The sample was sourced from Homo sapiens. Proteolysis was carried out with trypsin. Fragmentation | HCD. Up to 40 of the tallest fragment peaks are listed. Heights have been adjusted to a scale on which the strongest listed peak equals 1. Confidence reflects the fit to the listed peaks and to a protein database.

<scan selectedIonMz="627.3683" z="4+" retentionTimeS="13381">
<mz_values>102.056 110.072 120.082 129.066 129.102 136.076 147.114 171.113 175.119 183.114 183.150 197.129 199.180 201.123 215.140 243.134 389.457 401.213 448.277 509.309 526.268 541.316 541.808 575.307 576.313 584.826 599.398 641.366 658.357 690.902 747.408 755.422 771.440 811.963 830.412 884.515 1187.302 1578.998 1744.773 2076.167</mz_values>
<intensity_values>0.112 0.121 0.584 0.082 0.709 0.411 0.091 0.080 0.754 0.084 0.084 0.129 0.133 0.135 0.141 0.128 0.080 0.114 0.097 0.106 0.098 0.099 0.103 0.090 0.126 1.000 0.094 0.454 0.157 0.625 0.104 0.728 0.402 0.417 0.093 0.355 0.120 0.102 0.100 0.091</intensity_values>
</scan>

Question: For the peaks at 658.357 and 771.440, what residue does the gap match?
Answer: The two peaks differ by 113.083; this matches leucine or isoleucine (L/I), residue mass 113.084.

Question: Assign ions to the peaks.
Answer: 584.826 -> y10^2; 175.119 -> y1; 755.422 -> y13^2; 690.902 -> y12^2; 641.366 -> y11^2; 811.963 -> y14^2; 771.440 -> b7; 884.515 -> b8; 658.357 -> b6; 215.140 -> LE-CO internal; 201.123 -> IS internal; 243.134 -> LE internal; 576.313 -> y10-NH3^2; 401.213 -> y3; 102.056 -> immonium E; 509.309 -> b5-H2O; 541.316 -> y9^2; 448.277 -> y7^2; 2076.167 -> y18-NH3; 183.114 -> IS-H2O internal; 171.113 -> GL internal

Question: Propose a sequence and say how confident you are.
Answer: DGLKLMLLLEVISGERLPKPER
Chance of being right: 99%
Alternatives: nothing close

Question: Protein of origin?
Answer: Alpha-actinin-4 (ACTN4, O43707), residues 80 to 101.

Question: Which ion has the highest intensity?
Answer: The peak at m/z 584.826 is assigned to y10^2, which represents the last 10 residues (SGERLPKPER), charge 2+.

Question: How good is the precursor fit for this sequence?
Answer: Calculation gives m/z 627.3661, hence an error of +3.5 ppm.

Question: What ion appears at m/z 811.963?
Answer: At m/z 811.963 the ion is y14^2, which denotes the last 14 residues (LEVISGERLPKPER), charge 2+.